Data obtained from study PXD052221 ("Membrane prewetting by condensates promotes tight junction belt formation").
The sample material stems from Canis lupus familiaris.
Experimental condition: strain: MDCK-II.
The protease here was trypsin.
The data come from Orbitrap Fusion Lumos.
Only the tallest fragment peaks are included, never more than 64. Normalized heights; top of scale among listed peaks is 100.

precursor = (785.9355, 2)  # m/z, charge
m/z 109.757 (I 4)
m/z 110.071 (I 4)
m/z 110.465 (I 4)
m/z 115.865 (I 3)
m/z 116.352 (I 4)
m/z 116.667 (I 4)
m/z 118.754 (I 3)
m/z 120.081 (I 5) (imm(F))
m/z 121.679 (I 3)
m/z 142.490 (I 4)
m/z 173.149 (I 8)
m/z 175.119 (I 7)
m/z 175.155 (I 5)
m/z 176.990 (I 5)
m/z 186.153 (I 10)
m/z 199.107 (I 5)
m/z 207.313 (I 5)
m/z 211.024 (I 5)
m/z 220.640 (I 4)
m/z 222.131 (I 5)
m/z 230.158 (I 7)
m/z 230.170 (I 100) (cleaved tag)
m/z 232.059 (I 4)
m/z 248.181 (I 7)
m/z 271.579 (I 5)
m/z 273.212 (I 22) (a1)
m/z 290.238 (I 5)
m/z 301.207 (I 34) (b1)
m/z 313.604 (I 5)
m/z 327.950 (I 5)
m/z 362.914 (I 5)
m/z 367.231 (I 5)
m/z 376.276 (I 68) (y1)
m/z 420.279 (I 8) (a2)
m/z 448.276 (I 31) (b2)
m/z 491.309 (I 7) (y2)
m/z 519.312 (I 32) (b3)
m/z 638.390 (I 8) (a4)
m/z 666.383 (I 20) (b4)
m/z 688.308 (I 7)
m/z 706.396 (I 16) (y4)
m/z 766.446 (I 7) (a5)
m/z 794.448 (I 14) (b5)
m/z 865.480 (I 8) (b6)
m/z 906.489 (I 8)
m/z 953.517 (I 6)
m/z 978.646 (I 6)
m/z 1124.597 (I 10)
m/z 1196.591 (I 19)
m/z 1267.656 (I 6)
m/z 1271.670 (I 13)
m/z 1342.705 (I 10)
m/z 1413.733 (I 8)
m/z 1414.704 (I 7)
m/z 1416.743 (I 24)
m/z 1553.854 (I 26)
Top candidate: [+229.1629]-AFAFQASQDK[+229.1629]
Posterior probability: 99%
Could also be: none
Modified residues: a TMT 6/10/11-plex tag on the N-terminus and a TMT 6/10/11-plex tag on K10; Calculated monoisotopic mass: 1569.8557 Da; Error: +0.5 ppm; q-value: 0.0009; Source protein: E3 ubiquitin-protein ligase makorin-2 (MKRN2, A0A8C0TDW1); Position in protein: 227-236; Order not shown by the fragments: S7-Q8